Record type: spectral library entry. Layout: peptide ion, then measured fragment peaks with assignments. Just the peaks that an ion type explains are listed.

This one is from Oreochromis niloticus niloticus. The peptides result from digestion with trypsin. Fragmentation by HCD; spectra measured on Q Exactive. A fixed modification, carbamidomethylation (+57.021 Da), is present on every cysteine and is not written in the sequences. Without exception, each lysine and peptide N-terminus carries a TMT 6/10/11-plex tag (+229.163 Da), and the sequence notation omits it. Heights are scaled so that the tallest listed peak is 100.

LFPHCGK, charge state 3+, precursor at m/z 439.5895
110.071 100 immonium H
120.081 50 immonium F
133.043 9 immonium C(cam)
207.124 5 PH-CO internal
230.170 64 intact tag
235.118 6 PH internal
315.259 16 a1
343.254 52 b1
362.720 3 b4 2+
365.697 5 y4 2+
376.275 19 y1
414.224 3 y5 2+
433.297 37 y2
462.328 9 a2
490.322 93 b2
587.376 6 b3
593.327 36 y3
730.386 5 y4
Est. probability: 0.99

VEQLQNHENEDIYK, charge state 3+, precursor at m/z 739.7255
101.072 8 immonium Q
110.072 100 immonium H
224.114 7 NH-CO internal
230.171 63 intact tag
242.150 4 QL internal
252.109 6 NH internal
267.109 9 HE internal
301.244 7 a1
329.239 9 b1
363.142 4 NHE-H2O internal
376.276 37 y1
381.152 5 NHE internal
458.282 14 b2
539.340 41 y2
539.797 18 b7 2+
586.342 33 b3
595.805 5 b8-NH3 2+
604.318 23 b8 2+
638.825 7 y8 2+
652.428 26 y3
661.342 9 b9 2+
661.839 9 b9 2+ iso1
671.431 5 a4
699.426 24 b4
725.861 5 b10 2+
733.722 6 precursor-H2O 3+
734.052 11 precursor-NH3 3+
767.453 19 y4
774.863 11 b11-NH3 2+
783.375 18 b11 2+
799.490 5 a5
827.484 24 b5
896.496 13 y5
913.529 5 a6
941.529 34 b6
1010.537 26 y6
1121.570 5 y7-H2O
1139.579 15 y7
Est. probability: 0.99